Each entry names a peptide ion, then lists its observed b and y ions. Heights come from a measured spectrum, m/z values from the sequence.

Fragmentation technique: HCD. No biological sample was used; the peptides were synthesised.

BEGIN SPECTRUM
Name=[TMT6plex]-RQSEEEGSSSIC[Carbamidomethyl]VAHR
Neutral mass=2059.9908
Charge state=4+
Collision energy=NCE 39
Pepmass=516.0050
No.,mass/charge,Int.,annotation
1,156.5926,3,y2(2+)
2,175.1190,53,y1
3,192.1111,3,y3(2+)
4,312.1779,17,y2
5,321.6606,14,y5(2+)
6,365.7059,4,b4(2+)
7,378.2027,4,y6(2+)
8,383.2150,66,y3
9,430.2272,15,b5(2+)
10,482.2834,58,y4
11,494.7485,23,b6(2+)
12,523.2592,33,b7(2+)
13,559.2495,63,y15(3+)
14,566.7752,43,b8(2+)
15,601.7828,27,y11(2+)
16,610.2913,67,b9(2+)
17,642.3140,100,y5
18,653.8073,95,b10(2+)
19,710.3493,12,b11(2+)
20,755.3981,10,y6
21,790.3646,6,b12(2+)
22,842.4301,4,y7
END SPECTRUM

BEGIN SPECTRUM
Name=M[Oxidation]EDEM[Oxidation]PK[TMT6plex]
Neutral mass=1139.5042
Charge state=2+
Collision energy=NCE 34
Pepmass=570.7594
No.,mass/charge,Int.,annotation
1,277.0853,12,b2
2,376.2757,13,y1
3,392.1122,14,b3
4,473.3285,100,y2
5,521.1548,11,b4
6,620.3639,6,y3
7,864.4334,6,y5
END SPECTRUM

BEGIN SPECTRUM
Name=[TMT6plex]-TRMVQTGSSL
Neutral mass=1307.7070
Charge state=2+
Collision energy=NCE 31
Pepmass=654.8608
No.,mass/charge,Int.,annotation
1,132.1019,11,y1
2,219.1339,39,y2
3,423.2469,24,b5(2+)
4,464.2351,11,y5
5,473.7707,14,b6(2+)
6,502.2814,45,b7(2+)
7,545.7975,62,b8(2+)
8,589.3135,100,b9(2+)
9,717.4279,11,b4
10,845.4865,18,b5
11,946.5342,6,b6
12,1003.5556,12,b7
13,1090.5876,15,b8
END SPECTRUM

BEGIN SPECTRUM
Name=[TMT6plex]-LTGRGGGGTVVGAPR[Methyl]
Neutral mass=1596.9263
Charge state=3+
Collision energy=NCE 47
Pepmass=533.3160
No.,mass/charge,Int.,annotation
1,179.1159,100,y3(2+)
2,189.1346,100,y1
3,286.1874,30,y2
4,329.2159,6,b4(2+)
5,343.2543,45,b1
6,357.2245,9,y3
7,414.2459,91,y4
8,443.2588,9,b8(2+)
9,444.3019,23,b2
10,493.7827,50,b9(2+)
11,501.3234,15,b3
12,513.3143,70,y5
13,543.3169,42,b10(2+)
14,592.8511,16,b11(2+)
15,612.3828,29,y6
16,621.3618,42,b12(2+)
17,628.3469,17,y14(2+)
18,713.4304,12,y7
19,827.4734,10,y9
20,884.4948,13,y10
21,885.5104,7,b8
22,941.5163,44,y11
23,986.5580,15,b9
24,1085.6265,13,b10
END SPECTRUM